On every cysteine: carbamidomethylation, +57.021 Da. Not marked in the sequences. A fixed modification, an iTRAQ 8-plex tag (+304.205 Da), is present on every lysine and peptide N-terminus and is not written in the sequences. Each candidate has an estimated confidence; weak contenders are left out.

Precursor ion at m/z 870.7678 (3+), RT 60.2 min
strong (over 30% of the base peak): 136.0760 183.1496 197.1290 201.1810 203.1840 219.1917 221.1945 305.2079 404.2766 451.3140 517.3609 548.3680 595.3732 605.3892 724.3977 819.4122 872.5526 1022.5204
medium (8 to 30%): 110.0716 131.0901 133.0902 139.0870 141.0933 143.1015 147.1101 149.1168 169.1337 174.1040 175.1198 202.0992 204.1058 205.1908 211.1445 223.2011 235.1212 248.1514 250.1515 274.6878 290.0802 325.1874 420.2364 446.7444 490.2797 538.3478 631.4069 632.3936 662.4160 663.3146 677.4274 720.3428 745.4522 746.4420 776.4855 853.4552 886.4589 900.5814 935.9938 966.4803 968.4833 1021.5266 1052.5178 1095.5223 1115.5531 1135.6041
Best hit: DAGDGVFECEYYPVVPGK
P(correct): 0.80
Other contenders: DAGDGVFECEYYPVVGPK (prob. 0.20)
The peaks leave doubt about the order of one residue pair.
Fragment annotation under the best match: Imm-Y at 136.0760; b1 at 420.2364; y1 at 451.3140; y3 at 605.3892; b4 at 663.3146; b5 at 720.3428; b6 at 819.4122; y6 at 900.5814; b7 at 966.4803; b8 at 1095.5223

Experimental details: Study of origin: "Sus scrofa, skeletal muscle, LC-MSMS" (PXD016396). The origin of the sample is Sus scrofa domesticus. Conditions of this sample: run type: fraction series; strain: Duroc x Landrace x Large White crossbred; material: longissimus dorsi skeletal muscle; multiplexed diets: control (1.31% lysine), lysine deficiency (0.83% lysine), lysine rescue, pooled reference; fraction: 10. The proteins were cleaved with trypsin. Instrument used: Orbitrap Fusion. Fragmentation used: HCD.